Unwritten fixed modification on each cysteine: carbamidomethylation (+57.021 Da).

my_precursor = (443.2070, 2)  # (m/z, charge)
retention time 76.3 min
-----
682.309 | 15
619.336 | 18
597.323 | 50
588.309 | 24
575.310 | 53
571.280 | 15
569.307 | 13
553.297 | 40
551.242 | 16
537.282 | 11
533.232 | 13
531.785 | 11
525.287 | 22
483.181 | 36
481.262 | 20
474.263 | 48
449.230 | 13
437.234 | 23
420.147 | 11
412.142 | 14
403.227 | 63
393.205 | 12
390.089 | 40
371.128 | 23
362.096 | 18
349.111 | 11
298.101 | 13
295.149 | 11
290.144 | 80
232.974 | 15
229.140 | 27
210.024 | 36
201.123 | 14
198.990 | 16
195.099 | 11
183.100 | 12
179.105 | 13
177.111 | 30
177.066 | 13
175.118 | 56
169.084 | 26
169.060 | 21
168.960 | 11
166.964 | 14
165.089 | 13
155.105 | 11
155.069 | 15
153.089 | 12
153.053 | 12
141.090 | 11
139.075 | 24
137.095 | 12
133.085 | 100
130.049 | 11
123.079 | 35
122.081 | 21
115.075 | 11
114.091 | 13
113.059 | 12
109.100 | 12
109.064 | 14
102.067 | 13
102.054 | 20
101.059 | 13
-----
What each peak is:
| m/z | ion |
|---|---|
| 102.054 | imm E |
| 169.060 | b2 |
| 175.118 | y1 |
| 290.144 | y2 |
| 298.101 | b3 |
| 403.227 | y3 |
| 412.142 | b4 |
| 474.263 | y4 |
| 483.181 | b5 |
| 571.280 | y5-NH3 |
| 588.309 | y5 |
Candidate peptides:
1. [Gln->pyro-Glu]-QGENAIDR | secure, 99%
Mods: cyclisation to pyroglutamate on the N-terminus | Molecular formula: C35H56N12O15 | Monoisotopic mass: 884.3988 Da | Error: +0.7 ppm | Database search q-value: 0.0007 | Order not fixed by the main ion series: Q1-G2

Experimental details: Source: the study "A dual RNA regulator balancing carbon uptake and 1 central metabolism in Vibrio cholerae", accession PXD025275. The origin of the sample is Vibrio cholerae O1 biovar El Tor str. N16961. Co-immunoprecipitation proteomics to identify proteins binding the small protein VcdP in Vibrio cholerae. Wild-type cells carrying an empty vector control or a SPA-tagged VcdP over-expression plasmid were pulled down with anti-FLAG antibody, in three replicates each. Sample details: material: cell lysate immunoprecipitate; genotype: wild type with empty vector control; treatment: anti-FLAG pull-down; medium: LB; time: mid-log phase. Cleavage enzyme: trypsin. Peptides were fragmented with HCD and the spectra were recorded on Q Exactive Plus.